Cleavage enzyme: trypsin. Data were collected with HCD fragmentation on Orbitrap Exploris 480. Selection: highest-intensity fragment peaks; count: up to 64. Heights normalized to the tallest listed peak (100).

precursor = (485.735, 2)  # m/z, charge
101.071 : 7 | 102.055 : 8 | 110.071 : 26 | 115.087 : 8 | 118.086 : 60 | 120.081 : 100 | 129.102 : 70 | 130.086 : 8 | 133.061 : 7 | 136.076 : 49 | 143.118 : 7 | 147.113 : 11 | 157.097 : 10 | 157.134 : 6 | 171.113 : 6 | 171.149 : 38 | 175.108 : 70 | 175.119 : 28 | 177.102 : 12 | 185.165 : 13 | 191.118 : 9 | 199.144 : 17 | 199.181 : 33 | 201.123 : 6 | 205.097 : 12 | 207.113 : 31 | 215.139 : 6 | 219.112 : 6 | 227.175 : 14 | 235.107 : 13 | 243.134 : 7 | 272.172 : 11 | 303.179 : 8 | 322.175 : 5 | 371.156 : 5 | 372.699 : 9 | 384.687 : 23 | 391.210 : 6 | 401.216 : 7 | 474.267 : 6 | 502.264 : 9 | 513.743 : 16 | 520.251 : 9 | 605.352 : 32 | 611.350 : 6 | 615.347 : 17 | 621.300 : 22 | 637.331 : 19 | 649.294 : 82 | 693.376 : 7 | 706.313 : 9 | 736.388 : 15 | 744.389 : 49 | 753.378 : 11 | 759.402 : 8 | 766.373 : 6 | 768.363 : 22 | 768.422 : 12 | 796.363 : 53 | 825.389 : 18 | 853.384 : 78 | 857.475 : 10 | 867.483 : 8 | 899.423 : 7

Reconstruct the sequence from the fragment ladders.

Neutral precursor mass: 969.455 Da, from m/z 485.735 at charge 2+.

y ions: C-terminus first, starting mass water plus a proton (19.018):
y1 118.086: +99.068 = V
y2 175.108: +57.022 = G
y3 322.175: +147.067 = F
y ion 899.423: +577.248 = a gap, not read here
Intact peptide (MH+) less the final y ion: 71.04 = A

From the N-terminus, the b series, with one proton (1.007) as its origin:
b2 235.107: +234.100 = a gap, perhaps A + Y, or F + S, or H + P
b3 391.210: +156.103 = R
b4 520.251: +129.041 = E
b5 649.294: +129.043 = E
b6 796.363: +147.069 = F
b7 853.384: +57.021 = G
Difference between MH+ less water and the last b ion: 99.07 = V

Given the precursor mass, the b ion at 235.107 and the y ion at 899.423 break bonds that are 163.06 apart: Y

The spectrum is assigned to AYREEFGV, calculated mass 969.456 Da.

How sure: 99%
Matched peaks:
| m/z | ion |
|---|---|
| 118.086 | y1 |
| 175.108 | y2 |
| 322.175 | y3 |
| 899.423 | y7 |
| 235.107 | b2 |
| 391.210 | b3 |
| 520.251 | b4 |
| 649.294 | b5 |
| 796.363 | b6 |
| 853.384 | b7 |
| 157.097 | y2-H2O |
| 207.113 | a2 |
| 621.300 | a5 |
| 768.363 | a6 |
| 825.389 | a7 |
| 177.102 | internal FG-CO |
| 205.097 | internal FG |
| 102.055 | imm. E |
| 120.081 | imm. F |
| 136.076 | imm. Y |